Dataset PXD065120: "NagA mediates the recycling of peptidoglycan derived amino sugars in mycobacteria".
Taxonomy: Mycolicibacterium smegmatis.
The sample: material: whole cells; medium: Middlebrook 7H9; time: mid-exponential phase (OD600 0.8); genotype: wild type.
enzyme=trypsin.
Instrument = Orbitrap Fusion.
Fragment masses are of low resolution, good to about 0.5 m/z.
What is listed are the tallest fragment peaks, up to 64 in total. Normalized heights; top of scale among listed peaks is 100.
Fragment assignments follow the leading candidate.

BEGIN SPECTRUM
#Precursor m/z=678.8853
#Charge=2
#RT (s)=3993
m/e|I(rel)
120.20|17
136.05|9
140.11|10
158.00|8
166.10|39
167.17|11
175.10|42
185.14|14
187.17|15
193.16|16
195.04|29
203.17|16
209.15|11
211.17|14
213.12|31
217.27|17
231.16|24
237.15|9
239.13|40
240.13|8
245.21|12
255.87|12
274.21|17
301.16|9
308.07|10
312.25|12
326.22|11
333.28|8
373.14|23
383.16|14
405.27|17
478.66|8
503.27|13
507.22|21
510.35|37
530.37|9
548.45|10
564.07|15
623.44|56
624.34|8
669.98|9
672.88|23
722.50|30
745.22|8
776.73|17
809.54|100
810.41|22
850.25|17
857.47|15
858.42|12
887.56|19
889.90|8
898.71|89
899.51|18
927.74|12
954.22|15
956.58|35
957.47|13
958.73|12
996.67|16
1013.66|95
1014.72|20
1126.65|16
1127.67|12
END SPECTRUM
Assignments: 120.20 imm F; 158.00 y1-NH3; 175.10 y1; 203.17 a2; 213.12 b2-H2O; 231.16 b2; 274.21 y2; 326.22 b3-H2O; 373.14 y3 or a4; 383.16 b4-H2O; 405.27 y7++; 510.35 y4; 530.37 b5-H2O; 548.45 b5; 564.07 y10++; 623.44 y5; 624.34 y5 M+1; 669.98 precursor-H2O++; 722.50 y6; 809.54 y7; 810.41 y7 M+1; 956.58 y8; 957.47 y8 M+1; 1013.66 y9; 1014.72 y9 M+1; 1126.65 y10; 1127.67 y10 M+1
Possible peptides:
1) ETLGFSVLHVVR | 99%
PTMs: none | Elemental formula: C62H101N17O17 | Share of listed intensity explained: 53% | Cleavages seen: 9 of 11 | Source protein: Fatty acid synthase (MSMEI_4637, I7GCU8) | Species: Mycolicibacterium smegmatis | Precursor neutral mass: 1355.756 Da | Order not shown by the fragments: E1-T2, H9-V10